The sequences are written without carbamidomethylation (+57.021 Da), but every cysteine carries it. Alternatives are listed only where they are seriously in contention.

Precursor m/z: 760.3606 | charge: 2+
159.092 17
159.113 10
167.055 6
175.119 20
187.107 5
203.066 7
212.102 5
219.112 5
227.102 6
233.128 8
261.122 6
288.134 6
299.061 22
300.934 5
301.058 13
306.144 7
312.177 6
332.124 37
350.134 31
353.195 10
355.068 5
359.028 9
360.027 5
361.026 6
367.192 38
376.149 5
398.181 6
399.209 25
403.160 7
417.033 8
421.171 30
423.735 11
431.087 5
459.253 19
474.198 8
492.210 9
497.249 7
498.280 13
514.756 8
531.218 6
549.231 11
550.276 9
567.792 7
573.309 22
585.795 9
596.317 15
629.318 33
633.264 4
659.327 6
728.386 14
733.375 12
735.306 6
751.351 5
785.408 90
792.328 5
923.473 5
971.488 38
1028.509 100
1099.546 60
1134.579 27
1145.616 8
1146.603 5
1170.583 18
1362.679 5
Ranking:
1. DSFAAGWGVMVSHR [99%]
Modifications: none
Elemental formula: C67H98N20O19S
Calculated mass: 1518.7038 Da
Cleavages seen: 12 of 13
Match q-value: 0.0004
Precursor neutral mass: 1518.707 Da
Stretches of unproven order: D1-S2
Ion assignments:
175.119 → y1
312.177 → y2
399.209 → y3
498.280 → y4
629.318 → y5
728.386 → y6
785.408 → y7
971.488 → y8
1028.509 → y9
514.756 → y9^2+
1099.546 → y10
550.276 → y10^2+
1170.583 → y11
585.795 → y11^2+
659.327 → y12^2+
203.066 → b2
350.134 → b3
421.171 → b4
492.210 → b5
549.231 → b6
735.306 → b7
792.328 → b8
332.124 → b3-H2O
403.160 → b4-H2O
474.198 → b5-H2O
531.218 → b6-H2O
751.351 → precursor-H2O^2+
159.113 → int(VS-CO)
187.107 → int(VS)
219.112 → int(FA)
288.134 → int(SFA-H2O)
306.144 → int(SFA)
159.092 → imm(W)

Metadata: Proteome-wide survey of lysine lactylation in the necrotrophic plant pathogen Botrytis cinerea. Mycelial proteins from a pooled set of cultures were digested, lactylated peptides were enriched with a pan anti-lactyllysine antibody and identified by LC-MS/MS; there is no comparison between conditions. Mycelia grown in YEPD, lysed in urea buffer, TCA/acetone precipitated, trypsin digested, high-pH reverse-phase fractionated, anti-lactyllysine immunoaffinity enriched; nanoLC C18 reversed-phase, Q Exactive Orbitrap data-dependent MS/MS. Digestion protease: trypsin. The measurements used Q Exactive HF as the mass spectrometer and HCD for fragmentation.